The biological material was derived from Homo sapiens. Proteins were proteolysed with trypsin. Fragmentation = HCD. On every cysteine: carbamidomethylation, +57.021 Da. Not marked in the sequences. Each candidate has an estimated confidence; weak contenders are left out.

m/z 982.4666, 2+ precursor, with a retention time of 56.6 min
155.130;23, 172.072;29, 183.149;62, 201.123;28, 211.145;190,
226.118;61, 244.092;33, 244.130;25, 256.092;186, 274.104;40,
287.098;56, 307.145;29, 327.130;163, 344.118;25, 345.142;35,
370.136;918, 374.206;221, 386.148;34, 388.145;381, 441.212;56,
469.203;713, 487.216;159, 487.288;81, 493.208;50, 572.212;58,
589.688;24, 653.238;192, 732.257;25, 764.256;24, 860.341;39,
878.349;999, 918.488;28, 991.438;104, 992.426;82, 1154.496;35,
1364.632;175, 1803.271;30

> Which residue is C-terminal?
K = lysine.

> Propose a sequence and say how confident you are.
(carb)-AGDTVIPLYIPQCGECK - near certain, 99%

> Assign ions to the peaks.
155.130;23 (none), 172.072;29 (b2), 183.149;62 (IP-CO internal), 201.123;28 (TV internal), 211.145;190 (IP internal),
226.118;61 (PQ internal), 244.092;33 (none), 244.130;25 (none), 256.092;186 (GDT-H2O internal), 274.104;40 (GDT internal),
287.098;56 (b3), 307.145;29 (y2), 327.130;163 (none), 344.118;25 (none), 345.142;35 (none),
370.136;918 (b4-H2O), 374.206;221 (PLY internal), 386.148;34 (PQC internal), 388.145;381 (b4), 441.212;56 (none),
469.203;713 (b5-H2O), 487.216;159 (b5), 487.288;81 (IPLY internal), 493.208;50 (y4), 572.212;58 (PQCGE internal),
589.688;24 (none), 653.238;192 (y5), 732.257;25 (none), 764.256;24 (none), 860.341;39 (y7-H2O),
878.349;999 (y7), 918.488;28 (none), 991.438;104 (y8), 992.426;82 (none), 1154.496;35 (y9),
1364.632;175 (y11), 1803.271;30 (none)

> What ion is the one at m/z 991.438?
Ion y8 is the peak at m/z 991.438: the last 8 residues (IPQCGECK), charge 1+.